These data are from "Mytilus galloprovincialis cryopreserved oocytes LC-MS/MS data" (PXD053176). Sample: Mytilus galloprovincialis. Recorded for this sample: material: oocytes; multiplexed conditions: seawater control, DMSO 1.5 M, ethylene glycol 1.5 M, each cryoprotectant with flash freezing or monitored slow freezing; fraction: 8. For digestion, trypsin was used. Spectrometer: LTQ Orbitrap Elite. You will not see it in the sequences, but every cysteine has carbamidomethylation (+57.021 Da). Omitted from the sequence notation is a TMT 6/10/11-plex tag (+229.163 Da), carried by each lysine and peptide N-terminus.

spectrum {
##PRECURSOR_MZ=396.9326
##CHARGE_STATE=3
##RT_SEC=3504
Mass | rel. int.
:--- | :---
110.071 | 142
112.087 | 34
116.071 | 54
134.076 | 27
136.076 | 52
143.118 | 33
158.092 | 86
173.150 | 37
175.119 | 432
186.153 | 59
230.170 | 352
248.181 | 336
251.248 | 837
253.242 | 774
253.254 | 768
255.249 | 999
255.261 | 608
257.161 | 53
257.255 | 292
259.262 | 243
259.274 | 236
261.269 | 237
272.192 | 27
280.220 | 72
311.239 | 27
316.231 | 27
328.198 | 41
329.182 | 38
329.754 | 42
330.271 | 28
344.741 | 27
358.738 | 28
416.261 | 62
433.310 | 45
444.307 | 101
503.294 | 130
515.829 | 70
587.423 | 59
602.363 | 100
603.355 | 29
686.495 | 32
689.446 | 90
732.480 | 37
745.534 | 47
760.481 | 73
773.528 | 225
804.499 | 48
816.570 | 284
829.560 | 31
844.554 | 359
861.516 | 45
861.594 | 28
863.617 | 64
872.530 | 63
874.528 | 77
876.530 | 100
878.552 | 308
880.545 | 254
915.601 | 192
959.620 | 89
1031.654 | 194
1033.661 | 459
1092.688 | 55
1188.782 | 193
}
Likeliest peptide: KVSAAVR [90%]
Modifications: only the fixed ones
Formula: C47[13C]8H99N13[15N]2O13
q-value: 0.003
Organism: Mytilus galloprovincialis
Precursor neutral mass: 1187.776 Da
Order not fixed by the main ion series: none
Peak assignments:
- y1, 175.12
- b4, 844.55
- whole tag, 230.17
- a4, 816.57
- b3, 773.53
- precursor, 1188.78
- b5, 915.60
- y5, 503.29
- y6, 602.36
- y1-NH3, 158.09
- y4, 416.26
- b1, 587.42
- y2-NH3, 257.16
- a3, 745.53
- y3-NH3, 328.20
- immonium R-NH3, 112.09
- b2, 686.50